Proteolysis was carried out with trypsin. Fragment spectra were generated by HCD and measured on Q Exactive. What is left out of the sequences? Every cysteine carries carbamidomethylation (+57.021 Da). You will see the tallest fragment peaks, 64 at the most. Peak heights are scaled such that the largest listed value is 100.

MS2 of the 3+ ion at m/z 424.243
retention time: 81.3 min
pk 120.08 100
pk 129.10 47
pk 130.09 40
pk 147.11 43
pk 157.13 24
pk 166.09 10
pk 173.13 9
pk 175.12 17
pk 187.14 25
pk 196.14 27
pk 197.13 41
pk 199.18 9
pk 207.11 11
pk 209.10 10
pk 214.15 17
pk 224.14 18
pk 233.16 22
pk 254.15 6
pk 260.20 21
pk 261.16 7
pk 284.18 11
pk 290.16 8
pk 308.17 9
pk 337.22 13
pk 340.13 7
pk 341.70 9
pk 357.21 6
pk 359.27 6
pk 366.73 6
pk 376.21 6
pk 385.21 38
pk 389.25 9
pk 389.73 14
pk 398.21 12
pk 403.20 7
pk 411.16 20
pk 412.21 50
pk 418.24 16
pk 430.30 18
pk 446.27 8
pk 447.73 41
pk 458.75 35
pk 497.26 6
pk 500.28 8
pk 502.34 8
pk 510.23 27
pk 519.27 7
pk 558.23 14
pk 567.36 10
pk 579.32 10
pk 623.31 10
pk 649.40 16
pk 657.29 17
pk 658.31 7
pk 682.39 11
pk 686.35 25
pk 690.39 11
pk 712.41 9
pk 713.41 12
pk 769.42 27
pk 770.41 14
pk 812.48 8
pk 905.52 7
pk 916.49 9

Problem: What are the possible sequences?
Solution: QLLFSDHAVLK, 0.99

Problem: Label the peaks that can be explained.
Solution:
  120.08 F immonium
  129.10 y1-H2O
  130.09 y1-NH3
  147.11 y1
  209.10 internal HA
  214.15 a2
  224.14 b2-H2O
  233.16 internal LF-CO
  260.20 y2
  261.16 internal LF
  284.18 y5++
  308.17 internal HAV
  337.22 b3-H2O
  340.13 internal SDH
  341.70 y6++
  359.27 y3
  376.21 y7-H2O++
  385.21 y7++
  411.16 internal SDHA
  412.21 b7-H2O++
  418.24 prec-H2O+++
  430.30 y4
  447.73 b8-H2O++
  458.75 y8++
  497.26 b9-H2O++
  567.36 y5
  682.39 y6
  686.35 b6-H2O
  769.42 y7
  916.49 y8

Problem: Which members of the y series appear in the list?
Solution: y1, y2, y3, y4, y5, y6, y7 and y8.